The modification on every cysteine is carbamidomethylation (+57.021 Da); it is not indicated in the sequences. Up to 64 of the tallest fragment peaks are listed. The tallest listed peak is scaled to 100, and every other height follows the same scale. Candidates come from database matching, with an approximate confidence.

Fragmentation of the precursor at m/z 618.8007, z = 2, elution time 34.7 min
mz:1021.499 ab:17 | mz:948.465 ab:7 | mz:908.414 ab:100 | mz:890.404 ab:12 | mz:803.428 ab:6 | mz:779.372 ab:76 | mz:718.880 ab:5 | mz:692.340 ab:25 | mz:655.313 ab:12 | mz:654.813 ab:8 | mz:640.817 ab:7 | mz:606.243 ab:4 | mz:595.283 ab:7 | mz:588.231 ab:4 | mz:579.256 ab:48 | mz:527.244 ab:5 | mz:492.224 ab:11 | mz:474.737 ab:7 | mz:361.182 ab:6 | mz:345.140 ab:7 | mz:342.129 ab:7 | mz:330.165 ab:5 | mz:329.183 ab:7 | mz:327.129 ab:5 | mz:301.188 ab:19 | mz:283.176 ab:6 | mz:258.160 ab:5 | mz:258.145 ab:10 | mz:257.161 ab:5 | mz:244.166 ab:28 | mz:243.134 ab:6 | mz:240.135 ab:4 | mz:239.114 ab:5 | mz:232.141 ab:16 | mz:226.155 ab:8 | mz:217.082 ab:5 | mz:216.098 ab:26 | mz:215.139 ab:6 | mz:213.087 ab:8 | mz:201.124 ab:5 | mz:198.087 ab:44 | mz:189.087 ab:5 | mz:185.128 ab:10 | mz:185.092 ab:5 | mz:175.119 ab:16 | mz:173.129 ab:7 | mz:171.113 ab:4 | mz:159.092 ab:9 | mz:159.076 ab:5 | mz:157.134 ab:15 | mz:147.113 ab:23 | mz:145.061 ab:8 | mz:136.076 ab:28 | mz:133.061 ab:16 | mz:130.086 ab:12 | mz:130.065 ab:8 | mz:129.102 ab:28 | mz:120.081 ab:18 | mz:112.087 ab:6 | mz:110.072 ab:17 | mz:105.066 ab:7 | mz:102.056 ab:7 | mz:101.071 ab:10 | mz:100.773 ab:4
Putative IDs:
* GSAIESLSMEGR | 0.99
Modifications: none
Monoisotopic mass: 1235.5816 Da
Explained intensity: 59%
Backbone bonds with an ion: 10 of 11
Fragment ions: immonium E (102.056), immonium R-NH3 (112.087), b2 (145.061), int(AI-CO) (157.134), int(SA) (159.076), int(SL-CO) (173.129), y1 (175.119), int(AI) (185.128), int(ES-CO) (189.087), b3-H2O (198.087), int(SL) (201.124), int(IE-CO) (215.139), b3 (216.098), int(ES) (217.082), y2 (232.141), int(IE) (243.134), a4 (301.188), b4 (329.183), int(IES) (330.165), y3 (361.182), y4 (492.224), b6-H2O (527.244), y5 (579.256), y6 (692.340), y7 (779.372), y8-H2O (890.404), y8 (908.414), y9 (1021.499)

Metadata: Species in the dataset: Homo sapiens and Mycobacterium tuberculosis H37Rv. Proof-of-concept study testing whether pulmonary tuberculosis can be diagnosed from exhaled breath condensate (EBC) by detecting Mycobacterium tuberculosis lipids, lipoarabinomannan and proteins. Label-free proteomics compared individual EBCs from smear-positive adult TB patients and culture- or smear-positive children with healthy adults, healthy children and adults with bacterial pneumonia, and followed some children during anti-TB treatment. Experimental condition: material: exhaled breath condensate; extract: total protein, trypsin digest. Proteolysis: trypsin. Recorded on Q Exactive HF-X.